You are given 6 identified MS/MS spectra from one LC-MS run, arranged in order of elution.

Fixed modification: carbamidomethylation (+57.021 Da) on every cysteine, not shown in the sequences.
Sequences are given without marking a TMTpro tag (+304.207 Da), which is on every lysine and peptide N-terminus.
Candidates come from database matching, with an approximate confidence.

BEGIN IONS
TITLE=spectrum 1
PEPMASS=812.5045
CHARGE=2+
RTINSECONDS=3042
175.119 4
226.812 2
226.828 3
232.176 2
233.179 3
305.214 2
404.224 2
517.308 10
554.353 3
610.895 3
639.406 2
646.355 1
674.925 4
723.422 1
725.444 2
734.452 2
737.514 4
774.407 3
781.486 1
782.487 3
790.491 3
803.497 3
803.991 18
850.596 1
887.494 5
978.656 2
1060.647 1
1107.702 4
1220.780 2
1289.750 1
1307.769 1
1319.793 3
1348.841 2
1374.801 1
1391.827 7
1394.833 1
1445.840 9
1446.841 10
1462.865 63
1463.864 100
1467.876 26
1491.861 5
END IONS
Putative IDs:
#1 KLQELGATR	0.99
Ions assigned: [(175.12, "y1"), (305.21, "whole tag"), (404.22, "y4"), (517.31, "y5"), (554.35, "b4^2+"), (610.90, "b5^2+"), (639.41, "b6^2+"), (646.36, "y6"), (674.93, "b7^2+"), (725.44, "b8^2+"), (737.51, "b1"), (774.41, "y7"), (803.50, "precursor-H2O^2+"), (803.99, "precursor-NH3^2+"), (850.60, "b2"), (887.49, "y8"), (978.66, "b3"), (1107.70, "b4"), (1220.78, "b5"), (1348.84, "b7")]

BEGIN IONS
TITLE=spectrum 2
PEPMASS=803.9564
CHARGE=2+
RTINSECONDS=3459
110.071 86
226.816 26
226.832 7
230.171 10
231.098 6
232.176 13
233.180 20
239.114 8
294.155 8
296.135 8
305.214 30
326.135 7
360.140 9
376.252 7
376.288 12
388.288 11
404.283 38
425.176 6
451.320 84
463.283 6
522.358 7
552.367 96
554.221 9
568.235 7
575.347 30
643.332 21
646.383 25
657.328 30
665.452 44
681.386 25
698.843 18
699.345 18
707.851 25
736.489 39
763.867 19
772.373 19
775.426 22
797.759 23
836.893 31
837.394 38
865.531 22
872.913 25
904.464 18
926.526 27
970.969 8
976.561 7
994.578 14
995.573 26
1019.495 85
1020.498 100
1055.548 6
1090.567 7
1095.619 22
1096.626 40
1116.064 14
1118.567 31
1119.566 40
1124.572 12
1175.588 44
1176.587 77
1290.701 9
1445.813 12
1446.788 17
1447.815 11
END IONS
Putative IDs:
#1 ASFAPYNTK	0.95
Ions assigned: [(305.21, "whole tag"), (376.25, "b1"), (451.32, "y1"), (463.28, "b2"), (552.37, "y2"), (681.39, "b4"), (926.53, "y5"), (1055.55, "b7")]

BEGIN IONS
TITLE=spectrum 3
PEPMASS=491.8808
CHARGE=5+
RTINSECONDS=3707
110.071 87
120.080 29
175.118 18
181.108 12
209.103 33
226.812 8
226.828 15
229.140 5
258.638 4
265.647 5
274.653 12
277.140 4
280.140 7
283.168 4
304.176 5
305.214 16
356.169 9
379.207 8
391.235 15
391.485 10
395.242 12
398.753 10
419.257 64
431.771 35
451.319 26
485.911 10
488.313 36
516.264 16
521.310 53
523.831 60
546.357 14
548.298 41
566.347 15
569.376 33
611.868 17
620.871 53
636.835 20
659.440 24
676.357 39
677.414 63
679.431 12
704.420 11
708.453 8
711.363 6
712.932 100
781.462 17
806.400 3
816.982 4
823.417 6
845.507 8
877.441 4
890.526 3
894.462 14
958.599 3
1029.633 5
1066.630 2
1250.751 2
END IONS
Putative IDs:
#1 NEQFAHALGHALHRPAILR	0.99
Ions assigned: [(110.07, "imm. H"), (120.08, "imm. F"), (175.12, "y1"), (181.11, "AH-CO internal"), (209.10, "AH internal"), (280.14, "AHA internal"), (305.21, "whole tag"), (356.17, "FAH internal"), (379.21, "HALG internal"), (395.24, "y10^3+"), (419.26, "b1"), (431.77, "y7^2+"), (488.31, "y8^2+"), (516.26, "b6^2+"), (521.31, "y14^3+"), (523.83, "y9^2+"), (548.30, "b2"), (569.38, "y5"), (620.87, "y11^2+"), (636.84, "b9^2+"), (676.36, "b3"), (677.41, "y12^2+"), (704.42, "y13-NH3^2+"), (708.45, "y6-NH3"), (712.93, "y13^2+"), (781.46, "y14^2+"), (806.40, "b4-NH3"), (816.98, "y15^2+"), (823.42, "b4"), (845.51, "y7-NH3"), (877.44, "b5-NH3"), (894.46, "b5"), (958.60, "y8-NH3"), (1029.63, "y9-NH3")]

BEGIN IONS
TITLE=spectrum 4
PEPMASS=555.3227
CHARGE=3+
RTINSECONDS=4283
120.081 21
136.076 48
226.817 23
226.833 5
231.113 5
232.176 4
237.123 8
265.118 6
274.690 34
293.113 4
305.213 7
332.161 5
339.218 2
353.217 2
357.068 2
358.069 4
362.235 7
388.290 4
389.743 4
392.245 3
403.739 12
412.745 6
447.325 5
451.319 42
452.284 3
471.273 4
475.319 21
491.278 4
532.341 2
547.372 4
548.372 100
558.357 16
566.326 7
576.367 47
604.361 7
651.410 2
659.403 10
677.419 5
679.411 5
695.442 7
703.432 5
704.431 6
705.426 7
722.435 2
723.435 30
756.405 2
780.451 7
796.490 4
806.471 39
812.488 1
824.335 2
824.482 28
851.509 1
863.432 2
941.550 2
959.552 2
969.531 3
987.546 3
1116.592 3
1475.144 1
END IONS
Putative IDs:
#1 GLTFTYEPK	0.99
Ions assigned: [(120.08, "imm. F"), (136.08, "imm. Y"), (237.12, "TY-CO internal"), (265.12, "TY internal"), (274.69, "y2^2+"), (293.11, "YE internal"), (305.21, "whole tag"), (362.24, "b1"), (447.33, "a2"), (451.32, "y1"), (475.32, "b2"), (548.37, "y2"), (558.36, "b3-H2O"), (576.37, "b3"), (659.40, "y3-H2O"), (677.42, "y3"), (695.44, "a4"), (705.43, "b4-H2O"), (723.44, "b4"), (796.49, "a5"), (806.47, "b5-H2O"), (824.48, "b5"), (959.55, "a6"), (969.53, "b6-H2O"), (987.55, "b6"), (1116.59, "b7")]

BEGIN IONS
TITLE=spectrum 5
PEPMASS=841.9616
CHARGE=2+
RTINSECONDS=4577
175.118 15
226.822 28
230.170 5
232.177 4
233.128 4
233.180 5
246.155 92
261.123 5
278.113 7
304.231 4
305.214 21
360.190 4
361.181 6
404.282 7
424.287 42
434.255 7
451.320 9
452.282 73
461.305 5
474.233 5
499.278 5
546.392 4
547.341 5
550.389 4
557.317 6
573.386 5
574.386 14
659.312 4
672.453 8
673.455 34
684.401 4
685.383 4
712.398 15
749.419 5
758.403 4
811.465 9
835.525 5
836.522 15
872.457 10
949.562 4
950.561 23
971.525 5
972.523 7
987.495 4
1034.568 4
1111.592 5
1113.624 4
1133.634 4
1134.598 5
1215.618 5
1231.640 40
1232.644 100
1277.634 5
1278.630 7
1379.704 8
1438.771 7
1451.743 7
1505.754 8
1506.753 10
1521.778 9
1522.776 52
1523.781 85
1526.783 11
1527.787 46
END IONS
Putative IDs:
#1 FPYVNANVIDAR	0.99
Ions assigned: [(175.12, "y1"), (246.16, "y2"), (305.21, "whole tag"), (360.19, "PYV internal"), (361.18, "y3"), (424.29, "a1"), (452.28, "b1"), (474.23, "PYVN internal"), (659.31, "PYVNAN internal"), (684.40, "a3"), (712.40, "b3"), (811.47, "b4"), (872.46, "y8"), (971.53, "y9"), (1134.60, "y10"), (1231.64, "y11")]

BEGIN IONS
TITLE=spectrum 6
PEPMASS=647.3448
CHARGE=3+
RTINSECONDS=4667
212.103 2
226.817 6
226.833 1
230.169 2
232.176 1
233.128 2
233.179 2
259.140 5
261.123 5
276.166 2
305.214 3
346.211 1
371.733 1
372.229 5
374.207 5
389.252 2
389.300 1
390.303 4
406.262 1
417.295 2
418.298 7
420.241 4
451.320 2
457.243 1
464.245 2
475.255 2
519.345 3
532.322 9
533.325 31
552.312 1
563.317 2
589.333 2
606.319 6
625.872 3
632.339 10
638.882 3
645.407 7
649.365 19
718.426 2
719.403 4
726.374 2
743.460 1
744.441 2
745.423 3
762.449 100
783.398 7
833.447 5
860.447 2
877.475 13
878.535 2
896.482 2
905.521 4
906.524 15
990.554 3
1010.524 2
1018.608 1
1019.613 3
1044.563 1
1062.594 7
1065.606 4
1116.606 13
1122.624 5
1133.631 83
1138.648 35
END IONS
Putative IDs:
#1 DWLNPNLGYVTTSR	0.90
Ions assigned: [(305.21, "whole tag"), (420.24, "b1"), (464.25, "y4"), (563.32, "y5"), (606.32, "b2"), (719.40, "b3"), (726.37, "y6"), (783.40, "y7"), (833.45, "b4"), (896.48, "y8"), (1010.52, "y9")]
Likely co-fragmented peptide: IDIPYITR, charge 2, m/z 647.89; its peaks: y2 276.17, y3 389.25, b2 533.33, y4 552.31, y5 649.37, b4 743.46, y6 762.45, y7 877.48, b5 906.52, b6 1019.61

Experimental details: The peptides come from proteins digested with trypsin. The peptides were measured on Orbitrap Fusion Lumos.